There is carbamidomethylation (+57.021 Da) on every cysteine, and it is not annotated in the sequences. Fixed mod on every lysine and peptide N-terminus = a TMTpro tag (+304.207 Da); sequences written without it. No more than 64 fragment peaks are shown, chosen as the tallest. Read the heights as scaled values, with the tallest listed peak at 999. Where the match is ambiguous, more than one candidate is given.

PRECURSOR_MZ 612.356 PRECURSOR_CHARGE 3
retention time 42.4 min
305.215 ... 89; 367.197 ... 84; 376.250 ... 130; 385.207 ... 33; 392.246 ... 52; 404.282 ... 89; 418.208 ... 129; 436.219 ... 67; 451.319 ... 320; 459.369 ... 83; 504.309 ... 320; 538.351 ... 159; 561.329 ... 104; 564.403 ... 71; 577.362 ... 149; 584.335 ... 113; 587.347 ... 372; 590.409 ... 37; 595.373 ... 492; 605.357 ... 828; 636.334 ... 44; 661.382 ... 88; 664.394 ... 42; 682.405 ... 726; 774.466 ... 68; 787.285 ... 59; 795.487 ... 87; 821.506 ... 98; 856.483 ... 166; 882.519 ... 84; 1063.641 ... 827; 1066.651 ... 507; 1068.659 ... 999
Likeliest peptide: AQTPPGPSLSGSK
How sure: 0.99
Modified residues: only the fixed ones
Chemical formula: C68[13C]14H137N17[15N]4O25
Backbone bonds with an ion: 10 of 12
Source protein: Serine/arginine repetitive matrix protein 2 (SRRM2, Q9UQ35)
Residues: 1001-1013
Organism: Homo sapiens
Measured neutral mass: 1834.046 Da
Residues the ladder does not order: P4-G6
Annotation:
| m/z | ion |
|---|---|
| 451.319 | y1 |
| 538.351 | y2 |
| 595.373 | y3 |
| 682.405 | y4 |
| 795.487 | y5 |
| 882.519 | y6 |
| 376.250 | b1 |
| 504.309 | b2 |
| 605.357 | b3 |
| 856.483 | b6 |
| 664.394 | y4-H2O |
| 587.347 | b3-H2O |
| 577.362 | a3 |
| 385.207 | internal PSLS |
| 436.219 | internal PPGPS |
| 305.215 | cleaved tag |

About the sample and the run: Taxon: Homo sapiens. Recorded for this sample: run type: fraction series; extract: whole proteome (no phospho-enrichment); tmt channels: vehicle (DMSO) or ALK inhibitor (AL1), monoculture or coculture with fibroblasts, 4 replicates each; fraction: 16. Proteins were cut into peptides with trypsin. Measurements were performed with Q Exactive as the instrument.